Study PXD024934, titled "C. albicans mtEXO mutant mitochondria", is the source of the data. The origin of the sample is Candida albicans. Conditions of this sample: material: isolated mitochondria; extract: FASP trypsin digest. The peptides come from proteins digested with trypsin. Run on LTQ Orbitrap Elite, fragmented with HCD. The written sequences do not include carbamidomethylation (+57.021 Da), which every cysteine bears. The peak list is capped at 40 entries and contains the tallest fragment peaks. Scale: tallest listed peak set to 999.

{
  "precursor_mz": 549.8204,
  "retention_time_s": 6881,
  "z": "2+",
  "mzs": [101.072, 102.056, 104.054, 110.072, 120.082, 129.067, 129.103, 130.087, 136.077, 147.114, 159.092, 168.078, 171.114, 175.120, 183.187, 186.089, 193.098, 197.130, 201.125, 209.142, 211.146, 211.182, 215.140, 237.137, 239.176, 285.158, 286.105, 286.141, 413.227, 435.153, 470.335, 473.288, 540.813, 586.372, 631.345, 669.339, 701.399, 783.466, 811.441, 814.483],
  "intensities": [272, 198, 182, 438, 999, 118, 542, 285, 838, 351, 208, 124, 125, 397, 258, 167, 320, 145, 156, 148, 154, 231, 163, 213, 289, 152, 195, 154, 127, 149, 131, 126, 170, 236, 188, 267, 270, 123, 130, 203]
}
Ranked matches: {"QGVLDLLQGR": "firm, 99%"}
PTMs: none | Formula: C47H83N15O15 | Calculated monoisotopic mass: 1097.6193 Da | Precursor mass error: +6.3 ppm | Bond coverage: 6 of 9 | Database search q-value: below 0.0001 | Source protein: Pyrimidine-specific carbamoyl phosphate synthase-aspartate carbamoyl transferase (URA2, A0A1D8PTD1) | Observed mass: 1097.626 Da
Labelled peaks:
a(1)	101.072
b(2)-H2O	168.078
y(1)	175.120
b(2)	186.089
b(3)	285.158
y(4)	473.288
precursor-H2O++	540.813
y(5)	586.372
y(6)	701.399
y(7)	814.483